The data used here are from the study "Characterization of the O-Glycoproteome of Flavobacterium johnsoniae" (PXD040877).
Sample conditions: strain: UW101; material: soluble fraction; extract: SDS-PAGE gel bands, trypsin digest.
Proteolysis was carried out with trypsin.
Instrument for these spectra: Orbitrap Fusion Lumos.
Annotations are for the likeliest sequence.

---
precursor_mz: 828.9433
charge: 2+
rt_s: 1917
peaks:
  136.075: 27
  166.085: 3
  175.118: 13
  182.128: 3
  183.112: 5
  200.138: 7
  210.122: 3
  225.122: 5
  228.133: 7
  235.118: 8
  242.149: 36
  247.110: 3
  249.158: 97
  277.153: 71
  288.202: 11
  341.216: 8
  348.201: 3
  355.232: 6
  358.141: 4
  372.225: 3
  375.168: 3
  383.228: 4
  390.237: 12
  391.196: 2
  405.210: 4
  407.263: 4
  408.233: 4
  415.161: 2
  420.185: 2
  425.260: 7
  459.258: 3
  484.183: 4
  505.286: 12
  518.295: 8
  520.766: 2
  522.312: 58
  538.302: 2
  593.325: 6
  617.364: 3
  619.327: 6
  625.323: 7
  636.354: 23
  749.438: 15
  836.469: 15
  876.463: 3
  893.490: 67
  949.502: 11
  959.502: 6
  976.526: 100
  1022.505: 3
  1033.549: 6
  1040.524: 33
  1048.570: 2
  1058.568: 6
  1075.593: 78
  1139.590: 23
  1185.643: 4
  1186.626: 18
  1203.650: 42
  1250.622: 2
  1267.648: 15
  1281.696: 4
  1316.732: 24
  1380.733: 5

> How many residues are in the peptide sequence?
14 amino acid residues.

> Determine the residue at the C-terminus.
Arginine [R].

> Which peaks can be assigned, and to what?
175.118: y1
288.202: y2
425.260: y3
522.312: y4
636.354: y5
749.438: y6
836.469: y7
893.490: y8
1040.524: y9
520.766: y9++
1139.590: y10
1267.648: y11
1380.733: y12
277.153: b2
390.237: b3
518.295: b4
617.364: b5
408.233: y3-NH3
505.286: y4-NH3
619.327: y5-NH3
876.463: y8-NH3
976.526: y9-CH4SO
1022.505: y9-H2O
1075.593: y10-CH4SO
1203.650: y11-CH4SO
1250.622: y11-NH3
625.323: y11-H2O++
1316.732: y12-CH4SO
372.225: b3-H2O
249.158: a2
200.138: internal QV-CO
228.133: internal QV
235.118: internal PH
242.149: internal IQ
247.110: internal VM[Oxidation]
341.216: internal IQV
348.201: internal PHL
355.232: internal IIQ
375.168: internal QVM[Oxidation]
136.075: Imm-Y

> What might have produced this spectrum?
YIIQVM[Oxidation]GSLNPHLR - almost certain, 99%

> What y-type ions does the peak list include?
y1, y2, y3, y4, y5, y6, y7, y8, y9, y10, y11 and y12.

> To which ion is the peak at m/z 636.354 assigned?
Ion: y5. m/z: 636.354. Corresponds to the last 5 residues (NPHLR), charge 1+.